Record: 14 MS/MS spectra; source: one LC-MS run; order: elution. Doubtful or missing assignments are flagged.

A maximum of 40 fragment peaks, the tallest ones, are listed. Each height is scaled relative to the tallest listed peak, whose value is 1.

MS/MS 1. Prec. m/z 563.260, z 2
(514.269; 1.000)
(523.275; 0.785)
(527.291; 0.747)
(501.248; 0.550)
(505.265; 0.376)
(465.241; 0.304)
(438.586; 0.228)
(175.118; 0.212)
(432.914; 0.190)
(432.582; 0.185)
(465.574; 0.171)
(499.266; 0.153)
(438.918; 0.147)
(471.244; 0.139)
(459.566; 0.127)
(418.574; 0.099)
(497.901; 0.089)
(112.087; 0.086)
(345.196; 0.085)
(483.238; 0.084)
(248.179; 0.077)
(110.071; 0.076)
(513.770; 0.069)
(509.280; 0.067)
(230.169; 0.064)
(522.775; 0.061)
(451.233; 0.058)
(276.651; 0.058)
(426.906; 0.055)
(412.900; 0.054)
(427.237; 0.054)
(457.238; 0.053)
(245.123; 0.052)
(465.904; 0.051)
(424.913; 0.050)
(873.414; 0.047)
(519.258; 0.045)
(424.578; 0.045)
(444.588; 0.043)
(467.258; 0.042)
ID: [+229.1629]-DSS[+79.9663]PPASR (confidence 0.80); alternatively [+229.1629]-DS[+79.9663]SPPASR (confidence 0.10)
Too few site-determining ions to place the modification firmly.
Taxon: Danio rerio
Fragment annotation, taking the likeliest candidate: 175.12 y1, 527.29 y5, 345.20 b1, 245.12 y2-NH3, 509.28 y5-H2O, 501.25 b3-H3PO4, 514.27 prec-H3PO4^2+, 112.09 R-NH3 immonium, 230.17 cleaved tag

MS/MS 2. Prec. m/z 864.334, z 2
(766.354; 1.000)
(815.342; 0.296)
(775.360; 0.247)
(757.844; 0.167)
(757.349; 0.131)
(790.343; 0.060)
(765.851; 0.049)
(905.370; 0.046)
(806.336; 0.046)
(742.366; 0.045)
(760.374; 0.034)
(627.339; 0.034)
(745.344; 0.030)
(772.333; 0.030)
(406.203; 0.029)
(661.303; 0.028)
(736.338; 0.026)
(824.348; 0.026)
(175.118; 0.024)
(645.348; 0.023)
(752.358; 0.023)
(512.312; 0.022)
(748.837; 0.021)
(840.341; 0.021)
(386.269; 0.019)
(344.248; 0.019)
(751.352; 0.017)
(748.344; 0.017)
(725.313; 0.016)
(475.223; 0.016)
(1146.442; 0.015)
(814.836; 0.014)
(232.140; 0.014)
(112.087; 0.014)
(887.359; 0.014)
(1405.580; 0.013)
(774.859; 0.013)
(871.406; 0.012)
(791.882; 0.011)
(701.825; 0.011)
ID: [+229.1629]-RGS[+79.9663]DDEWS[+79.9663]SSGR (confidence 0.85); alternatively [+229.1629]-RGS[+79.9663]DDEWSSS[+79.9663]GR (confidence 0.05); alternatively [+229.1629]-RGS[+79.9663]DDEWSS[+79.9663]SGR (confidence 0.05)
Too few site-determining ions to place the modification firmly.
Mods: a TMT 6/10/11-plex tag on the N-terminus, phosphorylation on S3 and phosphorylation on S8 | Taxon: Danio rerio
Fragment annotation, taking the likeliest candidate: 175.12 y1, 232.14 y2, 406.20 y4, 386.27 b1, 725.31 b4, 840.34 b5, 475.22 y5-H3PO4, 661.30 y6-H3PO4, 790.34 y7-H3PO4, 905.37 y8-H3PO4, 512.31 b3-H3PO4, 627.34 b4-H3PO4, 742.37 b5-H3PO4, 871.41 b6-H3PO4, 815.34 prec-H3PO4^2+, 112.09 R-NH3 immonium

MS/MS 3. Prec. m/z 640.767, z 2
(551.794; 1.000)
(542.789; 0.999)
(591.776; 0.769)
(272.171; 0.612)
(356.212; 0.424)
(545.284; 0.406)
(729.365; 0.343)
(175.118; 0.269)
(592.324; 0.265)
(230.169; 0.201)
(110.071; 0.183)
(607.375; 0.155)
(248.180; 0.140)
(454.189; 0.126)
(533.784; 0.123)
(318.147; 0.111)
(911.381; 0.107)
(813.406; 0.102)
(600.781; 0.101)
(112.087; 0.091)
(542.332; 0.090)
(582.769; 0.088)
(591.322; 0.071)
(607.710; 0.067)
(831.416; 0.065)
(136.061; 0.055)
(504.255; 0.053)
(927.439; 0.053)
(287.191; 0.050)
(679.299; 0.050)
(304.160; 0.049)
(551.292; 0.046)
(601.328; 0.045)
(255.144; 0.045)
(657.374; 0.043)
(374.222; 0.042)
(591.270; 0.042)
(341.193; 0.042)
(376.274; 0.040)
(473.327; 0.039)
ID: [+229.1629]-GS[+79.9663]PQYS[+79.9663]PR (confidence 0.99)
Mods: a TMT 6/10/11-plex tag on the N-terminus, phosphorylation on S2 and phosphorylation on S6 | Taxon: Danio rerio
Fragment annotation: 175.12 y1, 272.17 y2, 287.19 b1, 454.19 b2, 679.30 b4, 255.14 y2-NH3, 341.19 y3-H3PO4, 504.26 y4-H3PO4, 729.37 y6-H3PO4, 356.21 b2-H3PO4, 911.38 b6-H3PO4, 591.78 prec-H3PO4^2+, 112.09 R-NH3 immonium, 230.17 cleaved tag

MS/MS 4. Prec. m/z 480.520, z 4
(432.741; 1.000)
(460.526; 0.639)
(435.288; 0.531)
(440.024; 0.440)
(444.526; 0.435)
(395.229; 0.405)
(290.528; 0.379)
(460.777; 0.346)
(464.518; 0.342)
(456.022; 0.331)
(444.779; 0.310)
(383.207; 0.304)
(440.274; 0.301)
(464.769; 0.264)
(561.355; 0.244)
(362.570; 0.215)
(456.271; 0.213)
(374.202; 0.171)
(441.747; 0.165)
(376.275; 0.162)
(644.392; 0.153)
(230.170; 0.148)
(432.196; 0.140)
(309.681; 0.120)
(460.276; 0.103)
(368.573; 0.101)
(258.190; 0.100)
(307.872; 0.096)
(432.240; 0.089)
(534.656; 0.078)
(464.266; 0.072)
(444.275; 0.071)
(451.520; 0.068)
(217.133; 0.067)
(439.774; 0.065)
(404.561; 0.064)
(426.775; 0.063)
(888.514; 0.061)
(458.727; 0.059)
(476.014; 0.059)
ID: [+229.1629]-GRK[+229.1629]S[+79.9663]PFM[+15.9949]GQK[+229.1629] (confidence 0.90)
Mods: a TMT 6/10/11-plex tag on the N-terminus, a TMT 6/10/11-plex tag on K3, phosphorylation on S4, oxidation on M7 and a TMT 6/10/11-plex tag on K10 | Taxon: Danio rerio
Fragment annotation: 376.28 y1, 561.36 y3, 404.56 b6^3+, 644.39 y4-CH4SO, 888.51 y6-CH4SO, 435.29 b4-H3PO4^2+, 456.02 prec-H3PO4^4+, 464.52 prec-CH4SO^4+, 476.01 prec-H2O^4+, 230.17 cleaved tag, 456.27 prec-H3PO4^4+ isotope, 464.77 prec-CH4SO^4+ isotope

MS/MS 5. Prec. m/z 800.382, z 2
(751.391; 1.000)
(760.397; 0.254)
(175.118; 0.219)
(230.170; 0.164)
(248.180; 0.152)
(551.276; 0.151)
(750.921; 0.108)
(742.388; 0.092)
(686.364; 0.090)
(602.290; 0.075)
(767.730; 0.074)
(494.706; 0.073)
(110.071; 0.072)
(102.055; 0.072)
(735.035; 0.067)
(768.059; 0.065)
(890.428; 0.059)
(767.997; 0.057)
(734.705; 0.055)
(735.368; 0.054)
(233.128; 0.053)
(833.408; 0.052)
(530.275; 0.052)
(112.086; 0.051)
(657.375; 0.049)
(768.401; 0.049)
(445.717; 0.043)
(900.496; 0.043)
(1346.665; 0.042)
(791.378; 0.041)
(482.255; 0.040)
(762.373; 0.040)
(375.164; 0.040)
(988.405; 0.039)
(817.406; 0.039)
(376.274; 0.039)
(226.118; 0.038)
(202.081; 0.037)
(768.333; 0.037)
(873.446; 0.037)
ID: [+229.1629]-SSGS[+79.9663]VASLPQSDR (confidence 0.80)
Fragment annotation: 175.12 y1, 602.29 y5, 873.45 y8, 530.28 b4-H3PO4, 900.50 b8-H3PO4, 751.39 prec-H3PO4^2+, 791.38 prec-H2O^2+, 112.09 R-NH3 immonium, 230.17 cleaved tag

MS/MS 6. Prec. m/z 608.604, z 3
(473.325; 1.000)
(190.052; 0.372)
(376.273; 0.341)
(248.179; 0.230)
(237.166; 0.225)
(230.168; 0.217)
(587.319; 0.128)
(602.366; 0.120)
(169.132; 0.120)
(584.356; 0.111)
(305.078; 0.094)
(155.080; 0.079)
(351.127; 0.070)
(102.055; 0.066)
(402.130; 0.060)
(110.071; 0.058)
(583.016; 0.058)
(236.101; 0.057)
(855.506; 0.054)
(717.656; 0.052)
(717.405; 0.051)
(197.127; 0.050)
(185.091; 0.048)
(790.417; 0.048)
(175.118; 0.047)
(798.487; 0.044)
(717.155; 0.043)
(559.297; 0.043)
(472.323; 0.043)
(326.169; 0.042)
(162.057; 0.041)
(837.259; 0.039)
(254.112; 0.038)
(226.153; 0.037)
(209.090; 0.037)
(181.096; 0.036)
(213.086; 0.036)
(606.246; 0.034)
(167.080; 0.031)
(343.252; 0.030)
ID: [+42.0106]-M[+15.9949]DPSS[+79.9663]PSEGPVEPK[+229.1629] (confidence 0.70); alternatively [+42.0106]-M[+15.9949]DPSSPS[+79.9663]EGPVEPK[+229.1629] (confidence 0.15); alternatively [+42.0106]-M[+15.9949]DPS[+79.9663]SPSEGPVEPK[+229.1629] (confidence 0.15)
Too few site-determining ions to place the modification firmly.
Taxon: Danio rerio
Fragment annotation, taking the likeliest candidate: 376.27 y1, 473.33 y2, 237.17 y2^2+, 602.37 y3, 798.49 y5, 855.51 y6, 190.05 b1, 305.08 b2, 402.13 b3, 584.36 y3-H2O, 162.06 a1, 155.08 int GP, 167.08 int PS-H2O, 169.13 int PV-CO, 185.09 int PS, 197.13 int PV, 213.09 int DP, 326.17 int PVE, 102.06 E immonium, 230.17 cleaved tag

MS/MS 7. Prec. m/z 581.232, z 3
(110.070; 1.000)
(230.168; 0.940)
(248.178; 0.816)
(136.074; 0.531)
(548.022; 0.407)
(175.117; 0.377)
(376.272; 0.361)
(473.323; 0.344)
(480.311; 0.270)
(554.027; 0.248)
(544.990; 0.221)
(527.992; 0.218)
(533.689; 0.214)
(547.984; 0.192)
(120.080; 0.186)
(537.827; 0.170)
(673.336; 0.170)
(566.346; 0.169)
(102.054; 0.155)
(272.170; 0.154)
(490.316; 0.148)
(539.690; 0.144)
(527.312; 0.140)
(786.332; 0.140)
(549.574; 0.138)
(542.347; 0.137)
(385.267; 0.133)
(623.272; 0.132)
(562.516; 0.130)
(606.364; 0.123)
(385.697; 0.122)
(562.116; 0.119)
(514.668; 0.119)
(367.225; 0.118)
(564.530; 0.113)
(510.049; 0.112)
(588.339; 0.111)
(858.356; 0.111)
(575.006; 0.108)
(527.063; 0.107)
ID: [+229.1629]-EES[+79.9663]DGEYDEFGR (confidence 0.85)
Mods: a TMT 6/10/11-plex tag on the N-terminus and phosphorylation on S3 | Taxon: Danio rerio
Fragment annotation: 175.12 y1, 623.27 y5, 786.33 y6, 858.36 b6-H3PO4, 102.05 E immonium, 120.08 F immonium, 136.07 Y immonium, 230.17 cleaved tag

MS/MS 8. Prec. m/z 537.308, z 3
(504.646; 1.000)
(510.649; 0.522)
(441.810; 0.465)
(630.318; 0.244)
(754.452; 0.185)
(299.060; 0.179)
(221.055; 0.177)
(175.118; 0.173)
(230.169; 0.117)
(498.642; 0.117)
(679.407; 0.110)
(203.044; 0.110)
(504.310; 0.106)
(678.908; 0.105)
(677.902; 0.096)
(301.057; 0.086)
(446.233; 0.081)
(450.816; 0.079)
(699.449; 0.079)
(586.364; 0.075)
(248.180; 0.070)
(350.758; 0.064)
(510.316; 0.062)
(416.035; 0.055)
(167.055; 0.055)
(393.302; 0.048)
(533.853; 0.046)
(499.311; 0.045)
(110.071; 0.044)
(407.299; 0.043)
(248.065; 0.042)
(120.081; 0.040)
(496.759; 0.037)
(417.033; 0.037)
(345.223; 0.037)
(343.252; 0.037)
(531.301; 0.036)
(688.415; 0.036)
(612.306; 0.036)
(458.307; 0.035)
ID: [+229.1629]-LK[+229.1629]LS[+79.9663]PSPSSR (confidence 0.98)
Mods: a TMT 6/10/11-plex tag on the N-terminus, a TMT 6/10/11-plex tag on K2 and phosphorylation on S4
Fragment annotation: 175.12 y1, 446.23 y4, 630.32 y6, 343.25 b1, 350.76 b2^2+, 407.30 b3^2+, 612.31 y6-H2O, 441.81 b4-H3PO4^2+, 533.85 b6-H3PO4^2+, 504.65 prec-H3PO4^3+, 531.30 prec-H2O^3+, 230.17 cleaved tag

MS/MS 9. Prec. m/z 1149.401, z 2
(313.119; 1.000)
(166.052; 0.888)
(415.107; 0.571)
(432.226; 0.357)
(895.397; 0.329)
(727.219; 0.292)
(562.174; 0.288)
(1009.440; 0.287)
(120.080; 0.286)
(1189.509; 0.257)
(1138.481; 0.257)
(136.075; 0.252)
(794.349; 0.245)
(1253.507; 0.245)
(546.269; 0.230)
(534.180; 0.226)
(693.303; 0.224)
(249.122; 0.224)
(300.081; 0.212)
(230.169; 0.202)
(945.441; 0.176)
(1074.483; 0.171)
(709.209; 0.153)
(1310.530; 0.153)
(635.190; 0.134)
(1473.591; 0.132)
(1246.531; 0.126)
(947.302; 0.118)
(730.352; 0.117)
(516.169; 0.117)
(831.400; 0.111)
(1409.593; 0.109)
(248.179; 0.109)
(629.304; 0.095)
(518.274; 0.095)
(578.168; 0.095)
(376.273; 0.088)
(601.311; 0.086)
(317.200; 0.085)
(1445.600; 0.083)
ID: [+229.1629]-SDNM[+15.9949]TTNEDGYDS[+79.9663]DDFM[+15.9949] (confidence 0.99)
Mods: a TMT 6/10/11-plex tag on the N-terminus, oxidation on M4, phosphorylation on S13 and oxidation on M17 | Taxon: Danio rerio
Fragment annotation: 166.05 y1, 313.12 y2, 317.20 b1, 432.23 b2, 546.27 b3, 693.30 b4, 794.35 b5, 895.40 b6, 1009.44 b7, 1138.48 b8, 1253.51 b9, 1310.53 b10, 1473.59 b11, 249.12 y2-CH4SO, 727.22 y6-H3PO4, 947.30 y8-H3PO4, 629.30 b4-CH4SO, 730.35 b5-CH4SO, 831.40 b6-CH4SO, 945.44 b7-CH4SO, 1074.48 b8-CH4SO, 1189.51 b9-CH4SO, 1246.53 b10-CH4SO, 1409.59 b11-CH4SO, 518.27 a3, 1445.60 a11, 120.08 F immonium, 136.08 Y immonium, 230.17 cleaved tag

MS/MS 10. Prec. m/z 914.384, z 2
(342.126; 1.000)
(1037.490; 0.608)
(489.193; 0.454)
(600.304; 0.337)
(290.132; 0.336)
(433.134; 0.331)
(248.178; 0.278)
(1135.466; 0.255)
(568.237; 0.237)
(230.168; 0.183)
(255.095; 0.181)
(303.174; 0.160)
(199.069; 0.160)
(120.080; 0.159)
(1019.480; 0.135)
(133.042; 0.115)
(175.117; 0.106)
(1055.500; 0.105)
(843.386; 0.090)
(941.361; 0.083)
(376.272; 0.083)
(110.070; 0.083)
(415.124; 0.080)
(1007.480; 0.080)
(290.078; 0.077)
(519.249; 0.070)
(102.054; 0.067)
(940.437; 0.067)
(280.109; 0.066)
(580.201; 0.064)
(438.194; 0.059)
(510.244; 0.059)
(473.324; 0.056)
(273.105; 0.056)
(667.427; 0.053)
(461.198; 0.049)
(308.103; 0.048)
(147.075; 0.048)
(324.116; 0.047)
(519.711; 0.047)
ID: [+42.0106]-TEC[+57.0215]FLPPSSS[+79.9663]PAEQR (confidence 0.65); alternatively [+42.0106]-TEC[+57.0215]FLPPS[+79.9663]SSPAEQR (confidence 0.20); alternatively [+42.0106]-TEC[+57.0215]FLPPSS[+79.9663]SPAEQR (confidence 0.10)
Too few site-determining ions to place the modification firmly.
Taxon: Danio rerio
Fragment annotation, taking the likeliest candidate: 175.12 y1, 303.17 y2, 600.30 y5, 941.36 y8, 519.71 y9^2+, 1135.47 y10, 568.24 y10^2+, 273.11 b2, 433.13 b3, 580.20 b4, 843.39 y8-H3PO4, 940.44 y9-H3PO4, 1037.49 y10-H3PO4, 519.25 y10-H3PO4^2+, 255.10 b2-H2O, 415.12 b3-H2O, 280.11 int C[+57.0215]F-CO, 290.08 int EC[+57.0215], 308.10 int C[+57.0215]F, 102.05 E immonium, 120.08 F immonium, 133.04 C(cam) immonium

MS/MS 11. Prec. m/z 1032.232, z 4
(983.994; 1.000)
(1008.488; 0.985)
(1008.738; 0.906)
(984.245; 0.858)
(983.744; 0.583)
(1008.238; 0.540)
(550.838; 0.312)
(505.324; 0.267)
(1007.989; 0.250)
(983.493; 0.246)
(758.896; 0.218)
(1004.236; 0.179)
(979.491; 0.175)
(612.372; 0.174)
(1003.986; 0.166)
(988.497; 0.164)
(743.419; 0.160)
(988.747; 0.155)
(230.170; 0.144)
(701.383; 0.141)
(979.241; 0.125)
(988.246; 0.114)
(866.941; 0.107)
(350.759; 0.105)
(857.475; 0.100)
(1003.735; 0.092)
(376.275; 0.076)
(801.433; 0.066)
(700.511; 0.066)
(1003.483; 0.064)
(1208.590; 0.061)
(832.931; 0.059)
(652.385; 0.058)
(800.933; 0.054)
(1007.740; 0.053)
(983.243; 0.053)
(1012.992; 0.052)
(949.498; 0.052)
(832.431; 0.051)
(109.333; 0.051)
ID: [+229.1629]-LK[+229.1629]PTS[+79.9663]NGEDDFSGEDS[+79.9663]DLDFDVDK[+229.1629]FEK[+229.1629] (confidence 0.30); alternatively [+229.1629]-LK[+229.1629]PT[+79.9663]SNGEDDFSGEDS[+79.9663]DLDFDVDK[+229.1629]FEK[+229.1629] (confidence 0.20); alternatively [+229.1629]-LK[+229.1629]PTSNGEDDFS[+79.9663]GEDS[+79.9663]DLDFDVDK[+229.1629]FEK[+229.1629] (confidence 0.15); alternatively [+229.1629]-LK[+229.1629]PTS[+79.9663]NGEDDFS[+79.9663]GEDSDLDFDVDK[+229.1629]FEK[+229.1629] (confidence 0.05)
Too few site-determining ions to place the modification firmly.
Fragment annotation, taking the likeliest candidate: 376.28 y1, 652.39 y3, 612.37 y6^2+, 743.42 y8^2+, 800.93 y9^2+, 857.48 y10^2+, 700.51 b2, 350.76 b2^2+, 949.50 y12-H3PO4^2+, 1007.74 prec-H3PO4^4+, 230.17 cleaved tag, 801.43 y9^2+ isotope

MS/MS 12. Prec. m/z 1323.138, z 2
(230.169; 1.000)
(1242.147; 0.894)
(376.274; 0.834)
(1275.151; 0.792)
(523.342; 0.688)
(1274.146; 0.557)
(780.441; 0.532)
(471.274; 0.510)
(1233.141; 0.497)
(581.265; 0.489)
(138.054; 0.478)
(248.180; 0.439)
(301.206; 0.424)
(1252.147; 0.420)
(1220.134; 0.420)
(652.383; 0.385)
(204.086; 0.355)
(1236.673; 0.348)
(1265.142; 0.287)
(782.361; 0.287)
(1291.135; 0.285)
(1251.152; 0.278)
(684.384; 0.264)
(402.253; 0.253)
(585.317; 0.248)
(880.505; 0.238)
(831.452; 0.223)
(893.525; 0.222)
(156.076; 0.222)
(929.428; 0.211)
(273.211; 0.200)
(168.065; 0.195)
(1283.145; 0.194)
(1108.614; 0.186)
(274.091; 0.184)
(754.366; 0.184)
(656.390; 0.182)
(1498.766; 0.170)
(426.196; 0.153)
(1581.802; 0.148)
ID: [+229.1629]-ATS[+79.9663]NVFAM[+15.9949]FDQSQIQEFK[+229.1629] (confidence 0.99)
Mods: a TMT 6/10/11-plex tag on the N-terminus, phosphorylation on S3, oxidation on M8 and a TMT 6/10/11-plex tag on K18
Fragment annotation: 376.27 y1, 523.34 y2, 652.38 y3, 780.44 y4, 893.53 y5, 1108.61 y7, 1236.67 y8, 1498.77 y10, 301.21 b1, 402.25 b2, 782.36 b5, 929.43 b6, 1581.80 y11-CH4SO, 471.27 b3-H3PO4, 585.32 b4-H3PO4, 684.38 b5-H3PO4, 831.45 b6-H3PO4, 273.21 a1, 754.37 a5, 1274.15 prec-H3PO4^2+, 1291.14 prec-CH4SO^2+, 230.17 cleaved tag

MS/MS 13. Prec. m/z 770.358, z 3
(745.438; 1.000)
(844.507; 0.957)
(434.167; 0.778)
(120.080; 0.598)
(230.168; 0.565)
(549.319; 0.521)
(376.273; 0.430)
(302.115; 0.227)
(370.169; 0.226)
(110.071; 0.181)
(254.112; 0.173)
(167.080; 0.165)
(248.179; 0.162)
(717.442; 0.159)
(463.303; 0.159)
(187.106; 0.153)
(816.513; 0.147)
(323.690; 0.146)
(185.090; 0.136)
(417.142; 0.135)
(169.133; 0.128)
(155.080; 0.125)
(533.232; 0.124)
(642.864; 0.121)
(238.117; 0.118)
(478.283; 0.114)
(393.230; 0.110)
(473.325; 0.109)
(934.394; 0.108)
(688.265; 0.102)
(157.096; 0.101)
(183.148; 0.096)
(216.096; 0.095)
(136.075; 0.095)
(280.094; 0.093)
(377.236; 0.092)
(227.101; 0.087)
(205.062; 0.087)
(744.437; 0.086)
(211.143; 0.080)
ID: [+229.1629]-FTAPVVPSSFNFGGS[+79.9663]APGM[+15.9949]N (confidence 0.40); alternatively [+229.1629]-FTAPVVPS[+79.9663]SFNFGGSAPGM[+15.9949]N (confidence 0.25); alternatively [+229.1629]-FTAPVVPSS[+79.9663]FNFGGSAPGM[+15.9949]N (confidence 0.25)
Too few site-determining ions to place the modification firmly.
Taxon: Danio rerio
Fragment annotation, taking the likeliest candidate: 280.09 y2, 434.17 y4, 377.24 b1, 478.28 b2, 549.32 b3, 745.44 b5, 844.51 b6, 216.10 y2-CH4SO, 370.17 y4-CH4SO, 417.14 y4-NH3, 688.27 y8-H3PO4, 717.44 a5, 816.51 a6, 155.08 int PG, 157.10 int PS-CO, 167.08 int PS-H2O, 185.09 int PS, 205.06 int GM[+15.9949], 302.12 int PGM[+15.9949], 533.23 int PSSFN, 120.08 F immonium, 230.17 cleaved tag

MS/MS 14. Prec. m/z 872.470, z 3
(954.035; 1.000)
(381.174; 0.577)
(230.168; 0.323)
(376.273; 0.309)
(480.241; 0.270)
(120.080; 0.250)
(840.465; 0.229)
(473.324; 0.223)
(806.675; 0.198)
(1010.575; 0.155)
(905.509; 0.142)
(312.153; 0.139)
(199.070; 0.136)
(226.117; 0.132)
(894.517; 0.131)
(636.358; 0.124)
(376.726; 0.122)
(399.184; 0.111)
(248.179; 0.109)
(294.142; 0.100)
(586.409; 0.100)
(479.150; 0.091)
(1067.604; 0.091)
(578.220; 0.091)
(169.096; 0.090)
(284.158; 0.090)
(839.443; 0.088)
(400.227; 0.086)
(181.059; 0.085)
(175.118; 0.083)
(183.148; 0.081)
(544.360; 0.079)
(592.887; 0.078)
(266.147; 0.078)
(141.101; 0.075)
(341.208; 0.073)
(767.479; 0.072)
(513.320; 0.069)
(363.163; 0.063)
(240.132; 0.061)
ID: [+42.0106]-SS[+79.9663]LSVLPPEC[+57.0215]LLK[+229.1629]PFPVPQR (confidence 0.60); alternatively [+42.0106]-S[+79.9663]SLSVLPPEC[+57.0215]LLK[+229.1629]PFPVPQR (confidence 0.25)
Too few site-determining ions to place the modification firmly.
Taxon: Danio rerio
Fragment annotation, taking the likeliest candidate: 175.12 y1, 400.23 y3, 840.47 y7, 905.51 y13^2+, 954.04 y14^2+, 1010.58 y15^2+, 199.07 b2-H3PO4, 312.15 b3-H3PO4, 399.18 b4-H3PO4, 479.15 b4-H2O, 578.22 b5-H2O, 120.08 F immonium, 230.17 cleaved tag

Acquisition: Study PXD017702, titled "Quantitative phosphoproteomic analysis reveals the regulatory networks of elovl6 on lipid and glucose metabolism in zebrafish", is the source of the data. The material is from Danio rerio. The study asks how loss of the fatty acid elongase elovl6 rewires lipid and glucose metabolism in zebrafish liver. Livers of wild-type and elovl6 knockout fish (three fish pooled per sample, three samples per genotype) were analysed by transcriptomics, TMT proteomics and TMT phosphoproteomics. These runs are high-pH fractions of one TMT-labelled, phosphopeptide-enriched pool holding both genotypes. enzyme=trypsin. Mass spectrometer Q Exactive Plus, fragmentation HCD.